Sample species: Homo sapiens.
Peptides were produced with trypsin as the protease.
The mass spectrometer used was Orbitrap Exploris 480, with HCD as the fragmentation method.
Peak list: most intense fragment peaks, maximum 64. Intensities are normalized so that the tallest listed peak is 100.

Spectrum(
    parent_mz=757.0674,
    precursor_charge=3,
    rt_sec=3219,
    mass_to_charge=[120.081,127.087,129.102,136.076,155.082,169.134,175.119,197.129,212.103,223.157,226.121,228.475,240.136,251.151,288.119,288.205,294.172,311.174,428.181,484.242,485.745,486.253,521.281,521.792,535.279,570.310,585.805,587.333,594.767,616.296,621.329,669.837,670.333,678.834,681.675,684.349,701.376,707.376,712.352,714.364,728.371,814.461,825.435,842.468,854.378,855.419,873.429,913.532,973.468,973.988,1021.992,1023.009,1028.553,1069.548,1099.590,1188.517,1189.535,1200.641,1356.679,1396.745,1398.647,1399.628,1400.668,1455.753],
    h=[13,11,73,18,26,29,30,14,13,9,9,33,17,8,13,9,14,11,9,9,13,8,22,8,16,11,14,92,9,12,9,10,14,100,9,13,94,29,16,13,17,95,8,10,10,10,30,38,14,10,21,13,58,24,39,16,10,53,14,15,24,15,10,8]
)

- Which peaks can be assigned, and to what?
  y1 +R	175.12
y2 +L	288.21
y5 +PMA	587.33
y5²⁺	294.17
y6 +N	701.38
y7 +I	814.46
y8 +V	913.53
y9 +D	1028.55
y10 +A	1099.59
y11 +T	1200.64
y13 +PV	1396.75
y20³⁺	714.36
b8	873.43
b9²⁺ +P	485.75
b10 +V	1069.55
b10²⁺	535.28
b11²⁺ +T	585.81
b12²⁺ +A	621.33
b13 +D	1356.68
b13²⁺	678.83
b14 +V	1455.75
b14²⁺	728.37
y5-NH3	570.31
y6-NH3	684.35
b2-H2O	240.14
b3-H2O	311.17
b8-H2O	855.42
b13-H2O²⁺	669.84
b13-NH3²⁺	670.33
internal PV-CO	169.13
internal PV	197.13
internal NP	212.10
internal TAD	288.12
internal KEEP	484.24

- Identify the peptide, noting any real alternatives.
    KEAGTKEEPVTADVINPMALR, high, 99%